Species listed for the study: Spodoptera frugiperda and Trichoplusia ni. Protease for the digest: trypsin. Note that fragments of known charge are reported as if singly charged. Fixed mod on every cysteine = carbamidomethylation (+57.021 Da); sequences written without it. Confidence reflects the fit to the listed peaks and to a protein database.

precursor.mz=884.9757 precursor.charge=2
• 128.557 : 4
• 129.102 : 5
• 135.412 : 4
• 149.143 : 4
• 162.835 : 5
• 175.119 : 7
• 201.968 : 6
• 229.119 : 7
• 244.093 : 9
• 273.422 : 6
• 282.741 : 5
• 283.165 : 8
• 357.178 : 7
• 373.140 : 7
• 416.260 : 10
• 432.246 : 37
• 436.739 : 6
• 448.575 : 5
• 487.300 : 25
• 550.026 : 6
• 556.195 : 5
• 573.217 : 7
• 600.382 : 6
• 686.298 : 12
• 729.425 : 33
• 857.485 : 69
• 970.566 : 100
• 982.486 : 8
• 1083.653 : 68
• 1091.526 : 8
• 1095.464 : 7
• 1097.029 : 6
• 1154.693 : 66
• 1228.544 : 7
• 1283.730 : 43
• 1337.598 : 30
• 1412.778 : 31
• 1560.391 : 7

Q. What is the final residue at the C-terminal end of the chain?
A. Arginine, i.e. R.

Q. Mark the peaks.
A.
| m/z | ion |
|---|---|
| 175.119 | y1 +R |
| 416.260 | y3 +QL |
| 487.300 | y4 +A |
| 600.382 | y5 +L |
| 729.425 | y6 +E |
| 857.485 | y7 +Q |
| 970.566 | y8 +L |
| 1083.653 | y9 +L |
| 1154.693 | y10 +A |
| 1283.730 | y11 +E |
| 1412.778 | y12 +E |
| 229.119 | b2 +ID |
| 357.178 | b3 +Q |
| 686.298 | b6 +EEA |
| 244.093 | DQ internal |

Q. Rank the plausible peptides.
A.
1. IDQEEALLQELAQLR	very high, 99%

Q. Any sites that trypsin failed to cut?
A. There are none.

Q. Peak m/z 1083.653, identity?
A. m/z 1083.653 corresponds to y9, i.e. the last 9 residues (LLQELAQLR), charge 1+.

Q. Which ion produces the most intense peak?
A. The ion at m/z 970.566 is y8, corresponding to the last 8 residues (LQELAQLR), charge 1+.

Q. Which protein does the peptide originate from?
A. Eukaryotic translation initiation factor 2A (LOC113492764, A0A7E5VD70, Trichoplusia ni), residues 553 to 567.